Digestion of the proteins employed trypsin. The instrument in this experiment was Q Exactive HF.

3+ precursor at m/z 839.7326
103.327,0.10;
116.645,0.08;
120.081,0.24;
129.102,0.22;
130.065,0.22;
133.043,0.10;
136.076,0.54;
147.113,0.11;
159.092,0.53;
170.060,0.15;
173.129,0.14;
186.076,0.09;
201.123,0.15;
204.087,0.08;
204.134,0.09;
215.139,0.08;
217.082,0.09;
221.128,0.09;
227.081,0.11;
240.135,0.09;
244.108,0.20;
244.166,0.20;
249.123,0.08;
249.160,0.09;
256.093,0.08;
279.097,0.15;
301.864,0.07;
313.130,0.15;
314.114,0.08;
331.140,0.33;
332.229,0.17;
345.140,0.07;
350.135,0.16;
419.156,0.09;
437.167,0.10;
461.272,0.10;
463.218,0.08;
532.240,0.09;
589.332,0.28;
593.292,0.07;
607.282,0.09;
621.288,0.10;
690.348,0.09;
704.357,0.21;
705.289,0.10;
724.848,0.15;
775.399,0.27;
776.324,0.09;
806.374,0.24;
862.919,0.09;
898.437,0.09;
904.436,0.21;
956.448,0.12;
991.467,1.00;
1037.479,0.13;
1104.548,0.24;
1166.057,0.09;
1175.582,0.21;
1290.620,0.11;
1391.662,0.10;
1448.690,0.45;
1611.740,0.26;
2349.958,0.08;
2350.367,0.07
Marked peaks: 129.102 -> y1-H2O, 136.076 -> imm(Y), 147.113 -> y1, 159.092 -> imm(W), 173.129 -> int SL-CO, 201.123 -> int SL, 204.134 -> y2, 217.082 -> int TD, 244.108 -> b2, 279.097 -> int YD, 313.130 -> b3-H2O, 331.140 -> b3, 332.229 -> y3, 345.140 -> int GTDA, 350.135 -> int YDA, 437.167 -> int YGTD, 461.272 -> y4, 463.218 -> int LYDA, 589.332 -> y6, 607.282 -> b5, 724.848 -> y15++, 775.399 -> y8, 806.374 -> y16++, 862.919 -> y17++, 898.437 -> y18++, 904.436 -> y9, 991.467 -> y10, 1037.479 -> y20++, 1104.548 -> y11, 1166.057 -> y23++, 1175.582 -> y12, 1290.620 -> y13, 1391.662 -> y14, 1448.690 -> y15, 1611.740 -> y16
Best hit: WGSLYDALYGTDAISEEGGAEKGK [confident]
Modified residues: none
Formula: C111H165N27O40
Monoisotopic mass: 2516.1707 Da
Precursor error: +2.1 ppm
Observed mass: 2516.176 Da